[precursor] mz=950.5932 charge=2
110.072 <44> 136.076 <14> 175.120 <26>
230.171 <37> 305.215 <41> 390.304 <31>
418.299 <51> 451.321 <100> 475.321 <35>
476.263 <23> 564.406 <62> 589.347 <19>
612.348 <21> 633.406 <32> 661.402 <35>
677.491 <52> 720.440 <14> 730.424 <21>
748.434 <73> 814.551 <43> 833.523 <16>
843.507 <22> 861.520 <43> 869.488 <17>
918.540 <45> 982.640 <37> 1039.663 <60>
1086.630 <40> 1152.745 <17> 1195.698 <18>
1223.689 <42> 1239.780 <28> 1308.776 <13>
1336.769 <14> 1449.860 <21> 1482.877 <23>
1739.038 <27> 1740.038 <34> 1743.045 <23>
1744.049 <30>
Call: (+304.21)-LGWSIGPAHLIK(+304.21)
Estimated confidence: almost certain
Modified residues: a TMTpro tag on the N-terminus and a TMTpro tag on K12
Monoisotopic mass: 1899.1591 Da
Precursor neutral mass: 1899.172 Da
Annotated peaks: immonium H at 110.072, tag ion at 305.215, a1 at 390.304, b1 at 418.299, y1 at 451.321, b2 at 475.321, y2 at 564.406, b9 2+ at 612.348, a3 at 633.406, b3 at 661.402, y3 at 677.491, a4 at 720.440, b4-H2O at 730.424, b4 at 748.434, y4 at 814.551, a5 at 833.523, b5-H2O at 843.507, b5 at 861.520, b6 at 918.540, y6 at 982.640, y7 at 1039.663, b8 at 1086.630, y8 at 1152.745, a9 at 1195.698, b9 at 1223.689, y9 at 1239.780, a10 at 1308.776, b10 at 1336.769, b11 at 1449.860, y11 at 1482.877

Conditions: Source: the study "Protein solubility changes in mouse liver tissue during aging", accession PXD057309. Sample: Mus musculus. Sample details: run type: fraction series; material: liver; fraction: 22. Proteins were cut into peptides with trypsin. Recorded with HCD fragmentation (instrument: Orbitrap Exploris 480).